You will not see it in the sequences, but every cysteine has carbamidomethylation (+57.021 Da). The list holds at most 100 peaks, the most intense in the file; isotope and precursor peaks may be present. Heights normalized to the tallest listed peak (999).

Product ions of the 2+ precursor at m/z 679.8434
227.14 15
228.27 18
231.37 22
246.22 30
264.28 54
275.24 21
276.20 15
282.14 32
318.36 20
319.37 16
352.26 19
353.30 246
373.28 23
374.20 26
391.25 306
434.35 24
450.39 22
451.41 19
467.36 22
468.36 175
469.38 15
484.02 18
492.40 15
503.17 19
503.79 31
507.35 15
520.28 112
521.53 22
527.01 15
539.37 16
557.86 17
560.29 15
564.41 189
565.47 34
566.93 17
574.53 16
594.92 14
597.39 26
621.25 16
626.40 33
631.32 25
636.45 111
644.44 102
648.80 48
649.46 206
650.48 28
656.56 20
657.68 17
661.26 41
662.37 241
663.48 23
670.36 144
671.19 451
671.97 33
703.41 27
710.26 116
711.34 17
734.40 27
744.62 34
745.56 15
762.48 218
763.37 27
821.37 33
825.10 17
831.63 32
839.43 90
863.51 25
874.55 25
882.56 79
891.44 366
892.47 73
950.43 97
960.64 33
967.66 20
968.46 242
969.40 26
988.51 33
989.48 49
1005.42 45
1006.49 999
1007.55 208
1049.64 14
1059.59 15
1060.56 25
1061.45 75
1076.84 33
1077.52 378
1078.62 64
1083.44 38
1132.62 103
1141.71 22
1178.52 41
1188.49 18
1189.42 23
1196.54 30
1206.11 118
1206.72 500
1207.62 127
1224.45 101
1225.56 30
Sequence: R[Label:13C(6)]LDEELEDAEK[Label:13C(6)]
Confidence: secure
Modifications: a heavy SILAC label on R1 and a heavy SILAC label on K11
Error: -3.1 ppm
Intensity explained: 68%
Bonds covered: 10 of 10
Source protein: 26S proteasome non-ATPase regulatory subunit 6 (Psmd6, Q99JI4)
Order taken from the database: none
Annotated peaks: y2 at 282.14, y3 at 353.30, b3-H2O at 373.28, b3-NH3 at 374.20, b3 at 391.25, y4 at 468.36, y4 isotope at 469.38, b4 at 520.28, y5 at 597.39, b5-H2O at 631.32, b5 at 649.46, b5 isotope at 650.48, precursor-H2O++ at 671.19, y6 at 710.26, y6 isotope at 711.34, a6 at 734.40, b6 at 762.48, b6 isotope at 763.37, y7-H2O at 821.37, y7 at 839.43, a7 at 863.51, b7 at 891.44, b7 isotope at 892.47, y8-H2O at 950.43, y8 at 968.46, y8 isotope at 969.40, b8-H2O at 988.51, b8-NH3 at 989.48, b8 at 1006.49, b8 isotope at 1007.55, b9-NH3 at 1060.56, b9 at 1077.52, b9 isotope at 1078.62, y9 at 1083.44, y10 at 1196.54, b10 at 1206.72, b10 isotope at 1207.62

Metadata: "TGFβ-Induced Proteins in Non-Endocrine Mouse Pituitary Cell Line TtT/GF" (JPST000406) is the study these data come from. The sample under study is from Mus musculus. Sample conditions: strain: TtT/GF; material: cultured cells; silac mix: vehicle (light) and TGFβ (heavy); fraction: fraction 2. Digest: trypsin. Mass spectrometer: LTQ Orbitrap. Expect fragment mass errors of up to 0.5 m/z.